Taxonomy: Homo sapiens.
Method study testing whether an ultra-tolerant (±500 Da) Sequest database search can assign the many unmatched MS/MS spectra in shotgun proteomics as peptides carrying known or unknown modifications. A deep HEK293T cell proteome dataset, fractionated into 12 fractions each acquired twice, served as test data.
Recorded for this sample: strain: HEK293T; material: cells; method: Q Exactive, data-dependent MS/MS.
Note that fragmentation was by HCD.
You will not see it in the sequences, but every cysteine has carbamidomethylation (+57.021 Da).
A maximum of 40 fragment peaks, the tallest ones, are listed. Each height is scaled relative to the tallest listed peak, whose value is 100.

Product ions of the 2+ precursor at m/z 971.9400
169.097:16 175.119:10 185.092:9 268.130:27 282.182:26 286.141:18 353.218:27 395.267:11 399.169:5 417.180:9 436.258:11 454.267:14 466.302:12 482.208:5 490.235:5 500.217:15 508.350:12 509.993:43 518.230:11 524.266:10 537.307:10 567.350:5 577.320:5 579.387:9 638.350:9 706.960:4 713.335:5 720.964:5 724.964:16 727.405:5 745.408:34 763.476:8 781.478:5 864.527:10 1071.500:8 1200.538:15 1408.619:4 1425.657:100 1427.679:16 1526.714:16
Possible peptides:
* PSTMTPQEQQQYWYR [99%]
Modifications: none; Molecular formula: C86H123N23O27S; Calculated monoisotopic mass: 1941.8679 Da; Matched intensity: 46%; Bonds covered: 8 of 14; Protein match: YLP motif-containing protein 1 (YLPM1, P49750); Observed mass: 1941.865 Da
Matched peaks:
  175.119 y1 +R
  524.266 y3 +WY
  1071.500 y7
  1200.538 y8 +E
  1425.657 y10 +PQ
  713.335 y10^2
  1526.714 y11 +T
  185.092 b2 +PS
  286.141 b3 +T
  417.180 b4 +M
  518.230 b5 +T
  1408.619 y10-NH3
  268.130 b3-H2O
  399.169 b4-H2O
  500.217 b5-H2O
  490.235 a5